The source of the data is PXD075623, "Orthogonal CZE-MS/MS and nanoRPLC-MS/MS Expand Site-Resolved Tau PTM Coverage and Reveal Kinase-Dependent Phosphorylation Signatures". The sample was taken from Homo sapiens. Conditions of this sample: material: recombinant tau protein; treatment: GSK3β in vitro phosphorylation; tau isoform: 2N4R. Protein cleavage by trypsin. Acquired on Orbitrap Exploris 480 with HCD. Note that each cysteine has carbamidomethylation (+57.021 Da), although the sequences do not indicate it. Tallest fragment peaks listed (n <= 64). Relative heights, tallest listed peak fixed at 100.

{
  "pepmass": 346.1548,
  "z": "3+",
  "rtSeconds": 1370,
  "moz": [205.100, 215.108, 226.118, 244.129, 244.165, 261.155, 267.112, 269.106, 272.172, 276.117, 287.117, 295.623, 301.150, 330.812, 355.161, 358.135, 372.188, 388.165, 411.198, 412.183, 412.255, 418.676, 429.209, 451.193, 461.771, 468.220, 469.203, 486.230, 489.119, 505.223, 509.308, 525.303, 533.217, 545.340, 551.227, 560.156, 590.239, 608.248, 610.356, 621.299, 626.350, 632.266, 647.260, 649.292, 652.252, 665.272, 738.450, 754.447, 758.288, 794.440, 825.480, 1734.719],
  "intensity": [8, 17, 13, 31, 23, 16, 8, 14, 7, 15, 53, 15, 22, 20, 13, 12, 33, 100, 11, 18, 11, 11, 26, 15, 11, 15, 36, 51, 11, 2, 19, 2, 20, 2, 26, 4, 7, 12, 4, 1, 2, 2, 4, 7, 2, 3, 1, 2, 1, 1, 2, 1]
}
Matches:
1) KDQGGYTMH (confidence 99%)
Monoisotopic mass: 1035.4444 Da; Precursor mass error: -1.7 ppm; Backbone bonds with an ion: 6 of 8; Observed mass: 1035.443 Da; Stretches of unproven order: K1-D2, M8-H9
Peak assignments: 287.117 (y2); 388.165 (y3); 551.227 (y4); 276.117 (y4++); 608.248 (y5); 665.272 (y6); 244.129 (b2); 372.188 (b3); 429.209 (b4); 215.108 (b4++); 486.230 (b5); 649.292 (b6); 269.106 (y2-H2O); 533.217 (y4-H2O); 267.112 (y4-H2O++); 590.239 (y5-H2O); 295.623 (y5-H2O++); 647.260 (y6-H2O); 226.118 (b2-H2O); 355.161 (b3-NH3); 411.198 (b4-H2O); 412.183 (b4-NH3); 468.220 (b5-H2O); 469.203 (b5-NH3); 632.266 (b6-NH3); 621.299 (a6); 358.135 (internal DQGG)